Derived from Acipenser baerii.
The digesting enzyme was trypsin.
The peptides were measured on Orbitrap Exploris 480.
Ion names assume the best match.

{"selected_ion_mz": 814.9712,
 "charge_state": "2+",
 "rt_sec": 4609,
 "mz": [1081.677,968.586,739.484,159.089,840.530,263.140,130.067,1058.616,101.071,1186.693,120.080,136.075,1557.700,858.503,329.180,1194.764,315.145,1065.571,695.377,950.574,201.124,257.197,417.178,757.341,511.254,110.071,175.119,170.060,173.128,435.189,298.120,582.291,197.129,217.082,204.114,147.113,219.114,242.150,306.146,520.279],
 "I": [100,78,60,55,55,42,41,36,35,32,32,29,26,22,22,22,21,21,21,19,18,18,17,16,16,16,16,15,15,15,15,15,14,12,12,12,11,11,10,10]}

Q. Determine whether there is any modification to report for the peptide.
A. Modifications to report: none.

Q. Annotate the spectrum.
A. {"175.119": "y1", "739.484": "y6", "840.530": "y7", "968.586": "y8", "1081.677": "y9", "1194.764": "y10", "219.114": "b2", "306.146": "b3", "435.189": "b4", "950.574": "y8-H2O", "417.178": "b4-H2O", "217.082": "int(SE)", "242.150": "int(LQ)", "101.071": "imm Q", "120.080": "imm F"}

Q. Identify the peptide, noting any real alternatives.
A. FASEILQTPIQLIR
Certainty: firm
Also possible: nothing close

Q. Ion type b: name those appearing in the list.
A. b2, b3 and b4.

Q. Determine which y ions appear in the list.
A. y1, y6, y7, y8, y9 and y10.

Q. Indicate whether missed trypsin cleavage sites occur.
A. The peptide contains none.